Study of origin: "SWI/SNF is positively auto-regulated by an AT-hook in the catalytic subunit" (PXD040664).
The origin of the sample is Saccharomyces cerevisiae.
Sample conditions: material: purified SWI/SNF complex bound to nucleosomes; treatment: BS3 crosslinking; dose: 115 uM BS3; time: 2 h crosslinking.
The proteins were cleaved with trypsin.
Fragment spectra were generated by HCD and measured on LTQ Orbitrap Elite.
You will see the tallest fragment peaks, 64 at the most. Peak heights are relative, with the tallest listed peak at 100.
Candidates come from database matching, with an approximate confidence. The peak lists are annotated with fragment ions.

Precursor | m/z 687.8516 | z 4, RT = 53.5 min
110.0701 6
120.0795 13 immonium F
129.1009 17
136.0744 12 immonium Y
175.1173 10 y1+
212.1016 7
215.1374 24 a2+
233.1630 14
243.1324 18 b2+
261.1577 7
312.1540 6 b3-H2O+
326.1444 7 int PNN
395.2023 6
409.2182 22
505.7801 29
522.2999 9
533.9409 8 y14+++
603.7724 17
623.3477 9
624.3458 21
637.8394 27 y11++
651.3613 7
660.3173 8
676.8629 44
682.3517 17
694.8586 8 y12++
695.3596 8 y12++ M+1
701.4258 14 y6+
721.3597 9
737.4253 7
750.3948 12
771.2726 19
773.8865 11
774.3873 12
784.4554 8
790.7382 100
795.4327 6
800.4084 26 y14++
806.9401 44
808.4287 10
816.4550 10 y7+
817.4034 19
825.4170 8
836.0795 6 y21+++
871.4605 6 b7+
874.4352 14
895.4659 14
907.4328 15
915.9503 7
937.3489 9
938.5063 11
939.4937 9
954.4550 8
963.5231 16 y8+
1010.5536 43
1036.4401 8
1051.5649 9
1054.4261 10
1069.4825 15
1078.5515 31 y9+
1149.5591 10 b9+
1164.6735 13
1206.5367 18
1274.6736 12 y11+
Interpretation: LESVKWQYDPNNPVDFDGLDIKR
Confidence in the match: 0.90
Mods: none
Elemental formula: C124H186N32O39
Monoisotopic mass: 2747.3555 Da
Precursor mass error: +7.9 ppm
Share of listed intensity explained: 28%
Backbone bonds with an ion: 10 of 22
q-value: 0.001
Protein match: Transcription regulatory protein SNF12 (SNF12, P53628)
Observed mass: 2747.377 Da